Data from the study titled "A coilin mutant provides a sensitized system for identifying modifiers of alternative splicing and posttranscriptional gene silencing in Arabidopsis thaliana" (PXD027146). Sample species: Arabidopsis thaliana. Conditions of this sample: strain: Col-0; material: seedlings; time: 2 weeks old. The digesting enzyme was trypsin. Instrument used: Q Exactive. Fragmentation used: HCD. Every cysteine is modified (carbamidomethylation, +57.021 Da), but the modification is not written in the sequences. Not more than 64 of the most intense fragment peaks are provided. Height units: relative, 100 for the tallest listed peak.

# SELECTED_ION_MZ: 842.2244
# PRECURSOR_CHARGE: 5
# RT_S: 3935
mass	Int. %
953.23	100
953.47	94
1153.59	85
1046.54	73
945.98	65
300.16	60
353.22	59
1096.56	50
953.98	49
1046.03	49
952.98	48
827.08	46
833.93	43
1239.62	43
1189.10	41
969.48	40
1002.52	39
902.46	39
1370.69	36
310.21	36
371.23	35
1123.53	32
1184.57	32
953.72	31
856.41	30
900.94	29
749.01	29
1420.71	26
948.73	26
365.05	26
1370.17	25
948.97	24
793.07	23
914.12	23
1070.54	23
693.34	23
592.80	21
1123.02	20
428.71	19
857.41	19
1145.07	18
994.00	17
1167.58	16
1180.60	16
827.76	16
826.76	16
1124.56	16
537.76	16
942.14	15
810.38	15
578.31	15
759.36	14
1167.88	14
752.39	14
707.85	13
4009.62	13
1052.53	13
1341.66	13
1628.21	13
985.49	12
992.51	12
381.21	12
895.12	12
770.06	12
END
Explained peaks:
752.39 → y(12)²⁺
833.93 → y(13)²⁺ +Y
902.46 → y(14)²⁺ +H
945.98 → y(15)²⁺ +S
1002.52 → y(16)²⁺ +L
1046.03 → y(17)²⁺ +S
1096.56 → y(18)²⁺ +T
1153.59 → y(19)²⁺ +N
1189.10 → y(20)²⁺ +A
793.07 → y(20)³⁺
1239.62 → y(21)²⁺ +T
826.76 → y(21)³⁺
1341.66 → y(23)²⁺ +GF
1370.17 → y(24)²⁺ +G
1420.71 → y(25)²⁺ +T
1123.53 → y(29)³⁺
300.16 → b(3) +ELG
994.00 → y(16)-NH3²⁺
1145.07 → y(19)-NH3²⁺
1180.60 → y(20)-NH3²⁺
381.21 → b(4)-H2O
856.41 → b(16)-H2O²⁺
1052.53 → p⁴⁺
310.21 → internal-VPI
578.31 → internal-PIVMH
693.34 → internal-PIVMHD
1046.54 → y(17)²⁺+i
Putative IDs:
1. ELGVPIVMHDYLTGGFTANTSLSHYCRDNGLLLHIHR, 90%
Chemical formula: C186H288N54O54S2
Theoretical neutral mass: 4206.0891 Da
Intensity explained: 47%
Protein: Ribulose bisphosphate carboxylase large chain (rbcL, O03042)
Location: 259-295
Taxon: Arabidopsis thaliana
Observed mass: 4206.086 Da